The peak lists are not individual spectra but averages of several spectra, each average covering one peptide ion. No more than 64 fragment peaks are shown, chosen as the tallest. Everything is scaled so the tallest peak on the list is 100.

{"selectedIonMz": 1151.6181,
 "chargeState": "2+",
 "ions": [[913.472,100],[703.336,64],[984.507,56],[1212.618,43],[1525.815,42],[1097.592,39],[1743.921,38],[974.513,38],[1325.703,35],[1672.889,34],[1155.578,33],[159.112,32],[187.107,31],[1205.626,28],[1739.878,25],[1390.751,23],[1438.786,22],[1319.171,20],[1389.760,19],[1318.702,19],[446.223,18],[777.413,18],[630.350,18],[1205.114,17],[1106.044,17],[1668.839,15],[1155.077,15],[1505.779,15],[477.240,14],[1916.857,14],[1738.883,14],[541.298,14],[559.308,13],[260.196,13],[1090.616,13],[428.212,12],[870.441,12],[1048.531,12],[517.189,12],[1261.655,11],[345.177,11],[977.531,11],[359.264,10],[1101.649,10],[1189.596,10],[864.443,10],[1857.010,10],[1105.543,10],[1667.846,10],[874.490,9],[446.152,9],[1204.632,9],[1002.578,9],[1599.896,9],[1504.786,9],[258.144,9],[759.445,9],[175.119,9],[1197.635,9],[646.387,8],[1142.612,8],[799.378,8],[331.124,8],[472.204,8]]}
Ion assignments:
175.119: y1+
477.240: y5+
703.336: y7+
913.472: y9+
984.507: y10+
1097.592: y11+
1212.618: y12+
1325.703: y13+
1438.786: y14+
1525.815: y15+
1672.889: y16+
1743.921: y17+
1857.010: y18+
345.177: b3+
446.223: b4+
559.308: b5+
630.350: b6+
777.413: b7+
864.443: b8+
977.531: b9+
1090.616: b10+
1389.760: b13+
1599.896: b15+
428.212: b4-H2O+
541.298: b5-H2O+
1142.612: parent-H2O++
1390.751: b13+ 13C
Best candidate: TDKTIAFSLLDLAPIPEGSSAR
Reliability: 99%
Molecular formula: C102H168N26O34; Calculated mass: 2301.2216 Da; Explained intensity: 56%; Cleavages seen: 14 of 21; Stretches of unproven order: T1-K3, P14-I15, P16-E17, G18-A21

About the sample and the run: Material from Escherichia coli was analysed. Fragmentation used: HCD.